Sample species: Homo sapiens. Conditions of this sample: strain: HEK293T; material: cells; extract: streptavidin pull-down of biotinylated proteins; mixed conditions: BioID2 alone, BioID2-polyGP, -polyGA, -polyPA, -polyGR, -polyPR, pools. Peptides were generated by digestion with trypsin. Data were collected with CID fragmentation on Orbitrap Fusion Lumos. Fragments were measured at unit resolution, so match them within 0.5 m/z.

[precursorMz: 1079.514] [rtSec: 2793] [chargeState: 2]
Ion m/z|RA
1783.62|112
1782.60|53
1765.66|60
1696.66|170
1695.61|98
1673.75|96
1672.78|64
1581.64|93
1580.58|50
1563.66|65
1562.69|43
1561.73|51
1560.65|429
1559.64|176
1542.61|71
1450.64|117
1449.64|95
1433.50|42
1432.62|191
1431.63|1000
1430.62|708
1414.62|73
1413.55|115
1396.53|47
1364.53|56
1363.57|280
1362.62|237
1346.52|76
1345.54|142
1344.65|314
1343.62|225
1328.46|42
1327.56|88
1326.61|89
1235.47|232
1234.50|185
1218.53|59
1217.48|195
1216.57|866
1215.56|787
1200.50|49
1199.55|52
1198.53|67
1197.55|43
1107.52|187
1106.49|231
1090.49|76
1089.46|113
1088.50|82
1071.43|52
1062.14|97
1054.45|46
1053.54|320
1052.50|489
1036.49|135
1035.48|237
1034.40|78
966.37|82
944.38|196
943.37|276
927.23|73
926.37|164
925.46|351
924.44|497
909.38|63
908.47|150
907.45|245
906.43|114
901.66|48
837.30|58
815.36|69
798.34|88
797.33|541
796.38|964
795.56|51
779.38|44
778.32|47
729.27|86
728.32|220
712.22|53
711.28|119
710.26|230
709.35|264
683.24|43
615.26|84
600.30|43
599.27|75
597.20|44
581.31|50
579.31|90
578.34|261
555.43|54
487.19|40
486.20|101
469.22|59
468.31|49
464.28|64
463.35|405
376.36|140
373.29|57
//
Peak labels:
m/z 376.36: y1+ +K(+229.16)
m/z 463.35: y2+ +S
m/z 578.34: y3+ +D
m/z 709.35: y4+ +M
m/z 796.38: y5+ +S
m/z 924.44: y6+ +Q
m/z 1052.50: y7+ +Q
m/z 1215.56: y8+ +Y
m/z 1343.62: y9+ +Q
m/z 1430.62: y10+ +S
m/z 1559.64: y11+ +E
m/z 1672.78: y12+ +L
m/z 486.20: b4+
m/z 599.27: b5+ +L
m/z 728.32: b6+ +E
m/z 815.36: b7+ +S
m/z 943.37: b8+ +Q
m/z 1106.49: b9+ +Y
m/z 1234.50: b10+ +Q
m/z 1362.62: b11+ +Q
m/z 1449.64: b12+ +S
m/z 1580.58: b13+ +M
m/z 1695.61: b14+ +D
m/z 1782.60: b15+ +S
m/z 778.32: y5-H2O+
m/z 906.43: y6-H2O+
m/z 907.45: y6-NH3+
m/z 1034.40: y7-H2O+
m/z 1035.48: y7-NH3+
m/z 1197.55: y8-H2O+
m/z 1198.53: y8-NH3+
m/z 1326.61: y9-NH3+
m/z 1413.55: y10-NH3+
m/z 1542.61: y11-NH3+
m/z 468.31: b4-H2O+
m/z 469.22: b4-NH3+
m/z 581.31: b5-H2O+
m/z 1088.50: b9-H2O+
m/z 1089.46: b9-NH3+
m/z 1216.57: b10-H2O+
m/z 1344.65: b11-H2O+
m/z 1431.63: b12-H2O+
m/z 1563.66: b13-NH3+
m/z 1765.66: b15-NH3+
m/z 464.28: y2+ 13C
m/z 487.19: b4+ 13C
m/z 579.31: y3+ 13C
m/z 729.27: b6+ 13C
m/z 797.33: y5+ 13C
m/z 908.47: y6-NH3+ 13C
m/z 925.46: y6+ 13C
m/z 944.38: b8+ 13C
m/z 1036.49: y7-NH3+ 13C
m/z 1053.54: y7+ 13C
m/z 1090.49: b9-NH3+ 13C
m/z 1107.52: b9+ 13C
m/z 1199.55: y8-NH3+ 13C
m/z 1327.56: y9-NH3+ 13C
m/z 1414.62: y10-NH3+ 13C
Peptide: INEELESQYQQSMDSK(+229.16) (99%)
Elemental formula: C87[13C]4H145N22[15N]O35S; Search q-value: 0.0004; Organism: Homo sapiens; Order not fixed by the main ion series: I1-E4